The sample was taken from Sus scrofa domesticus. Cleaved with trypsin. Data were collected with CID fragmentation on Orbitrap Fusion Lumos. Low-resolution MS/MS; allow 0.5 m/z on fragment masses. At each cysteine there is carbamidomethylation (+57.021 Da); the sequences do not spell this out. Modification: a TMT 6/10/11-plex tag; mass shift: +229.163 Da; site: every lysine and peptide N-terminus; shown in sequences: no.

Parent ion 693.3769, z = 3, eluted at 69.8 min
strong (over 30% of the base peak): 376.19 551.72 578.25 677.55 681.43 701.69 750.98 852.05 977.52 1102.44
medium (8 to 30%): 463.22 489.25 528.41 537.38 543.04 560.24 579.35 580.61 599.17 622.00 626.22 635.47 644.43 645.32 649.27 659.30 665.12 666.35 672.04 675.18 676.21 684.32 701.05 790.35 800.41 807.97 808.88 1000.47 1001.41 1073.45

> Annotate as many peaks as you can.
376.19 -> y1 +K; 463.22 -> y2 +S; 578.25 -> y3 +D; 790.35 -> y5 +IV; 800.41 -> b5; 1073.45 -> b7 +SW; 537.38 -> b7²⁺; 580.61 -> b8²⁺ +S; 645.32 -> b9²⁺ +Q; 701.69 -> b10²⁺ +I; 750.98 -> b11²⁺ +V; 808.88 -> b12²⁺ +D; 852.05 -> b13²⁺ +S; 560.24 -> y3-H2O; 659.30 -> y4-H2O; 528.41 -> b7-H2O²⁺; 579.35 -> y3 M+1

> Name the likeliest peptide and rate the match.
QLEAESWSQIVDSK
Match probability: 99%

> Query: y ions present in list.
y1, y2, y3 and y5.

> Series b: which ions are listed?
b5, b7, b8, b9, b10, b11, b12 and b13.

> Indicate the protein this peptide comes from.
A-kinase anchor protein 13 (AKAP13, A0A4X1UH08), residues 2001 to 2014 (other genes whose proteins hold it: 46).

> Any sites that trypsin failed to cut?
No missed sites.